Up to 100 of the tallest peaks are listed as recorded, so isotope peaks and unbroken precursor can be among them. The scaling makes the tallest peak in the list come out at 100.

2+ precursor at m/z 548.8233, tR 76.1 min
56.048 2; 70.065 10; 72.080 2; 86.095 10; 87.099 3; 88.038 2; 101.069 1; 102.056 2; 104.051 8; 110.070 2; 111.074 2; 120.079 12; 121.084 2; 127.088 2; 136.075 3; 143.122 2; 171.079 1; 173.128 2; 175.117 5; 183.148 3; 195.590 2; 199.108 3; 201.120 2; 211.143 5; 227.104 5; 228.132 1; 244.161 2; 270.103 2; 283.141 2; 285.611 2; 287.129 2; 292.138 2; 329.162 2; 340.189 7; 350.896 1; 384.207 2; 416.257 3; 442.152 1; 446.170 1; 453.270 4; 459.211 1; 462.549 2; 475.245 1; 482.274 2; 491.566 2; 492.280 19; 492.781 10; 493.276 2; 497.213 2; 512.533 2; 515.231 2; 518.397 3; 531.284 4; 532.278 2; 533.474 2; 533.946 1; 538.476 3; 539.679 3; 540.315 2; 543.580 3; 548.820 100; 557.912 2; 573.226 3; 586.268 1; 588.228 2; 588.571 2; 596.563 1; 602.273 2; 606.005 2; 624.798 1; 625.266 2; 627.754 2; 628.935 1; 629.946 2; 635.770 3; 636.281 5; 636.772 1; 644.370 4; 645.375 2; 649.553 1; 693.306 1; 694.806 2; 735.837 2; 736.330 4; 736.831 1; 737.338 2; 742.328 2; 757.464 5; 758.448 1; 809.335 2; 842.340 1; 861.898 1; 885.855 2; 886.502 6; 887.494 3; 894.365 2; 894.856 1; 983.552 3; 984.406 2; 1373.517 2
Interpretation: LPELLDQLR (confident, 99%)
Modifications: none
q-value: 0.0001
Protein match: (4Fe-4S)-binding protein (HFX_1784, I3R5H8)
Position in protein: 62-70
Precursor neutral mass: 1095.632 Da
Peak assignments: 70.065: imm P | 86.095: imm L/I | 88.038: imm D | 101.069: imm Q | 102.056: imm E | 175.117: y1 | 183.148: a2 | 211.143: b2 | 340.189: b3 | 416.257: y3 | 453.270: b4 | 492.280: y8++ | 492.781: y8++ M+1 | 531.284: y4 | 540.315: precursor-NH3++ | 548.820: precursor++ | 644.370: y5 | 645.375: y5 M+1 | 757.464: y6 | 886.502: y7 | 983.552: y8

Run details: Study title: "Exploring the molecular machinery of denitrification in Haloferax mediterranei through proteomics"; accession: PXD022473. Taxonomy: Haloferax mediterranei ATCC 33500. Experimental condition: strain: R-4 (ATCC 33500); material: membrane fraction (detergent micelles); genotype: wild type; treatment: anaerobic with 50 mM nitrate (denitrifying); time: 6 days anaerobic incubation; medium: 20% salt water with 0.5% yeast extract; extract: Triton X-100 solubilised membrane proteins; method: reversed-phase peptide LC, positive ESI QTOF, Auto MS/MS. Cleavage enzyme: trypsin. Peptides were fragmented with CID.